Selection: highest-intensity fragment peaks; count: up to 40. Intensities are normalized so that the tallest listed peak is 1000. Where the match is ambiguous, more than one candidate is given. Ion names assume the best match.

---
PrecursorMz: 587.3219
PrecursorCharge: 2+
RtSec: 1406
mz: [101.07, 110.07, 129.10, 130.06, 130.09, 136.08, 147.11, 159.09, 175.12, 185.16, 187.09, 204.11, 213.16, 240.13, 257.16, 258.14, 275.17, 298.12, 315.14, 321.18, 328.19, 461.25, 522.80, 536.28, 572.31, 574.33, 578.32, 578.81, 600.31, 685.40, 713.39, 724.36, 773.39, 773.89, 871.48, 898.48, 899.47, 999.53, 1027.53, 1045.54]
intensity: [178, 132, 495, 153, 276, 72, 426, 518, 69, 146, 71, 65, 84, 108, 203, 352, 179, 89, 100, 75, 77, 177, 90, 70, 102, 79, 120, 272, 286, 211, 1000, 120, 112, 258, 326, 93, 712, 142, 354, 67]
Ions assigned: 147.11 [y1 +K], 275.17 [y2 +Q], 461.25 [y3 +W], 574.33 [y4 +L], 522.80 [y8^2+], 600.31 [b5], 713.39 [b6 +L], 899.47 [b7 +W], 1027.53 [b8 +Q], 129.10 [y1-H2O], 130.09 [y1-NH3], 257.16 [y2-H2O], 258.14 [y2-NH3], 572.31 [a5], 685.40 [a6], 871.48 [a7], 999.53 [a8], 578.32 [p-H2O^2+], 578.81 [p-NH3^2+], 315.14 [internal WQ], 101.07 [imm. Q], 159.09 [imm. W]
Candidates, best first:
1. ERNSILWQK	near certain, 99%
Modifications: none
Backbone bonds with an ion: 5 of 8
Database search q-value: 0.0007
Protein's organism: Homo sapiens
Neutral mass: 1172.629 Da
Order not fixed by the main ion series: R2-I5

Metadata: The sample is from Homo sapiens. Experimental condition: material: right atrium biopsy; clinical group: mitral valve regurgitation; fraction: 2. The protease used was trypsin. Spectra from Q Exactive, fragmentation method HCD.